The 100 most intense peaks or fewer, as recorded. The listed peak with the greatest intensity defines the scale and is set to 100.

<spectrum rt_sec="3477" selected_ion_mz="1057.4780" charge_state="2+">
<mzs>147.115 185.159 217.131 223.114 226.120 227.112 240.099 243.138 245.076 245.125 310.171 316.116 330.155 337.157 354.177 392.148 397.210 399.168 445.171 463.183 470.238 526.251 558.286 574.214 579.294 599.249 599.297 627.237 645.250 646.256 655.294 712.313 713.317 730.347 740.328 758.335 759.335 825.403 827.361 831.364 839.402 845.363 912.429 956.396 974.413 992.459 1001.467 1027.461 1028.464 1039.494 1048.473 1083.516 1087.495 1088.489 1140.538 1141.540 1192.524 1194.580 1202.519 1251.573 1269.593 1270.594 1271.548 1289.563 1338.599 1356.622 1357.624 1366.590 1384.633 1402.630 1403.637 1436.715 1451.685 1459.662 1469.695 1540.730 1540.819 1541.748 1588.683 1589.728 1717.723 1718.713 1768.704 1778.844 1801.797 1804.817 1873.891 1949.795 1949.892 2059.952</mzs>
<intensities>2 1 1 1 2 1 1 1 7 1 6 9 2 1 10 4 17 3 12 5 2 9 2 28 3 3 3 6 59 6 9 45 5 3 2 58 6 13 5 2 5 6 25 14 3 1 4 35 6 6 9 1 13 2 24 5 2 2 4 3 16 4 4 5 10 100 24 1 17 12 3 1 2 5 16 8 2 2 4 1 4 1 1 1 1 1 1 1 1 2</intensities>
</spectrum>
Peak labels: y1+ +K = 147.115, y2+ +Y = 310.171, y3+ +S = 397.210, y4+ +E = 526.251, y5+ +E = 655.294, y6+ +G = 712.313, y7+ +L = 825.403, y8+ +S = 912.429, y9+ +D = 1027.461, y10+ +L = 1140.538, y11+ +E = 1269.593, y12+ +S = 1356.622, y13+ +I = 1469.695, y14+ +A = 1540.730, b4+ = 445.171, b5+ +E = 574.214, b6+ +A = 645.250, b7+ +I = 758.335, b8+ +S = 845.363, b9+ +E = 974.413, b10+ +L = 1087.495, b11+ +D = 1202.519, b12+ +S = 1289.563, b13+ +L = 1402.630, b14+ +G = 1459.662, b15+ +E = 1588.683, b16+ +E = 1717.723, y11-H2O+ = 1251.573, y12-H2O+ = 1338.599, y13-H2O+ = 1451.685, b6-H2O+ = 627.237, b7-H2O+ = 740.328, b8-H2O+ = 827.361, b9-H2O+ = 956.396, b12-H2O+ = 1271.548, b13-H2O+ = 1384.633, b18-H2O+ = 1949.795, parent-H2O++ = 1048.473, int DE = 245.076, int DEA = 316.116, int FDE = 392.148, int AFDE = 463.183, b6+ isotope = 646.256, y6+ isotope = 713.317, b7+ isotope = 759.335, y9+ isotope = 1028.464, y10+ isotope = 1141.540, y11+ isotope = 1270.594, y12+ isotope = 1357.624, b13+ isotope = 1403.637, b16+ isotope = 1718.713
Top hit: [Gln->pyro-Glu]-QAFDEAISELDSLGEESYK
Estimated probability: 99%
Mods: cyclisation to pyroglutamate on the N-terminus
Chemical formula: C92H136N20O37
Calculated monoisotopic mass: 2112.9375 Da
Explained intensity: 89%
Bonds covered: 15 of 18
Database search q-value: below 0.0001
Stretches of unproven order: Q1-D4

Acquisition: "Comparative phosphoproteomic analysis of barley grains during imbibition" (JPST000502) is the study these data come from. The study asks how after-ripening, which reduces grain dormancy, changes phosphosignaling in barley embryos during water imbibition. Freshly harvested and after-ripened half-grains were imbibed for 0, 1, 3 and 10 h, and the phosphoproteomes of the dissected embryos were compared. Conditions of this sample: organism: Hordeum vulgare; strain: Golden Promise; material: embryo; extract: phosphopeptide enrichment (HAMMOC, titania). Digestion of the proteins employed trypsin. The experiment used TripleTOF 5600 as its mass spectrometer.